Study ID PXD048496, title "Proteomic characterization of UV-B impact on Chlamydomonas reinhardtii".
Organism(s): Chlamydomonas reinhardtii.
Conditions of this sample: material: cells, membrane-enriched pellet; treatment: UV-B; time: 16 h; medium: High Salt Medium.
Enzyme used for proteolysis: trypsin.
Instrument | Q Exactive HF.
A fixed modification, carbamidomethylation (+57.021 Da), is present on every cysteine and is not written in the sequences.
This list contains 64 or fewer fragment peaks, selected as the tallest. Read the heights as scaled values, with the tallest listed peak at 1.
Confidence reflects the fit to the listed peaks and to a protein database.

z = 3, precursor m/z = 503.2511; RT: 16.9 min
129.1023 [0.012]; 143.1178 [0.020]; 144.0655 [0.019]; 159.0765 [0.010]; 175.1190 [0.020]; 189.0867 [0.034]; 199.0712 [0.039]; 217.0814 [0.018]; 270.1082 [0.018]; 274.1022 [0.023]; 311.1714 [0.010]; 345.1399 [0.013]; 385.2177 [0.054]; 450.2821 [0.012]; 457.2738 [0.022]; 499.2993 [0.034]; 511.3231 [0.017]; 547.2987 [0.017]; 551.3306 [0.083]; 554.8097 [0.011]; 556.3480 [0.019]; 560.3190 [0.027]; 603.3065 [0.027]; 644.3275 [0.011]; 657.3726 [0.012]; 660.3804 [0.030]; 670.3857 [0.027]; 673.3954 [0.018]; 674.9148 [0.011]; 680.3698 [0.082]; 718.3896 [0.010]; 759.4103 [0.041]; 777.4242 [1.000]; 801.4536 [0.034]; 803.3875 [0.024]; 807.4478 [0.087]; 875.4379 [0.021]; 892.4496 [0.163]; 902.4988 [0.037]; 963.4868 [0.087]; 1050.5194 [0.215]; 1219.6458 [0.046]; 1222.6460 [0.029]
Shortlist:
1. DTAGLSADPETFKR | confident
Precursor error: +0.0 ppm
Share of listed intensity explained: 73%
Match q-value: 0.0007
Cleavage: one end was not made by the enzyme
Residues whose order the peaks leave open: D1-T2, A3-G4, F12-K13
Identified fragments: internal SA = 159.08, y1 = 175.12, a2 = 189.09, b2-H2O = 199.07, b2 = 217.08, b3-H2O = 270.11, internal SAD = 274.10, b4 = 345.14, y3 = 450.28, y4 = 551.33, y5 = 680.37, y6-H2O = 759.41, y6 = 777.42, y7 = 892.45, y8 = 963.49, y9 = 1050.52